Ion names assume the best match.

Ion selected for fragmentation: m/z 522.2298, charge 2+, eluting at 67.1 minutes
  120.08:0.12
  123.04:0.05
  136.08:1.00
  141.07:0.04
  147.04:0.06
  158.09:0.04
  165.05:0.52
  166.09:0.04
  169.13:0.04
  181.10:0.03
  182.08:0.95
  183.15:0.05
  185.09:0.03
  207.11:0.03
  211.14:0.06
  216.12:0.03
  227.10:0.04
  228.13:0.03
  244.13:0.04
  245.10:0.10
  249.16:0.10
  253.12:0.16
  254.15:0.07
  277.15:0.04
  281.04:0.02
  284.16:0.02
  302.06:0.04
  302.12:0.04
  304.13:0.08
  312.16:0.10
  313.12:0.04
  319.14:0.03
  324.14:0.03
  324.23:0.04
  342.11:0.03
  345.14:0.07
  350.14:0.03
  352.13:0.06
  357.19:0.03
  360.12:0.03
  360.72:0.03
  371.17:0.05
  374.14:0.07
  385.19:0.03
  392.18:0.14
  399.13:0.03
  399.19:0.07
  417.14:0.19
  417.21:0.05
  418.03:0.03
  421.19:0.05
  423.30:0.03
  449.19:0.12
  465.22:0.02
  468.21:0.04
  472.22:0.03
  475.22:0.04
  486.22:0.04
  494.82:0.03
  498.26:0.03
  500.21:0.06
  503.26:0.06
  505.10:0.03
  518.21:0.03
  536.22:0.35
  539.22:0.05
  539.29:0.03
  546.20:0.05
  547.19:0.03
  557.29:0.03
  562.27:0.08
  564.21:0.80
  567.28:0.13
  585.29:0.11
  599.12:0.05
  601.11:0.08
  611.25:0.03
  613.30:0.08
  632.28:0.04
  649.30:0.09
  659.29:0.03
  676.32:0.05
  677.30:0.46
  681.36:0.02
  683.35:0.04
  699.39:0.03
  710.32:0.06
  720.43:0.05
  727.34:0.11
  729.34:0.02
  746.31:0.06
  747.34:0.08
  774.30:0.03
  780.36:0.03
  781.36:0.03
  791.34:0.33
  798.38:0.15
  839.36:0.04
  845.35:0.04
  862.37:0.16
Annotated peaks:
120.08 Imm-F
136.08 Imm-Y
182.08 y1
185.09 a2
228.13 internal LN
245.10 internal PM(+15.99)
253.12 y2
302.12 internal PM(+15.99)G
342.11 b3-H2O
350.14 y3-NH3
352.13 internal M(+15.99)GF
360.12 b3
399.13 b4-H2O
417.14 b4
449.19 internal PM(+15.99)GF
465.22 internal M(+15.99)GFL
500.21 b5-CH4SO
536.22 a5
546.20 b5-H2O
562.27 internal PM(+15.99)GFL
564.21 b5
613.30 b6-CH4SO
649.30 a6
659.29 b6-H2O
677.30 b6
727.34 b7-CH4SO
791.34 b7
798.38 b8-CH4SO
845.35 b8-NH3
862.37 b8
Best hit: DPM(+15.99)GFLNAY
Confidence: almost certain, 99%
Lower-ranked matches: none
Mods: oxidation on M3; Chemical formula: C47H66N10O15S; Calculated mass: 1042.4430 Da; Explained intensity: 60%; Bond coverage: 6 of 8; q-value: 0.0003; Neutral mass: 1042.445 Da; Residues whose order the peaks leave open: D1-M3

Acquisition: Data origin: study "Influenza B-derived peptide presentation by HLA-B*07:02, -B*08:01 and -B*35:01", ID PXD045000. Species: Homo sapiens. Conditions of this sample: strain: C1R.B*35:01; material: B-lymphoblastoid cells; genotype: transfected with HLA-B*35:01; treatment: uninfected; extract: HLA class I peptides immunopurified with W6/32 antibody; fraction: pool 8. Proteolytic digestion was not part of the sample preparation. Measurements were performed with Q Exactive as the instrument.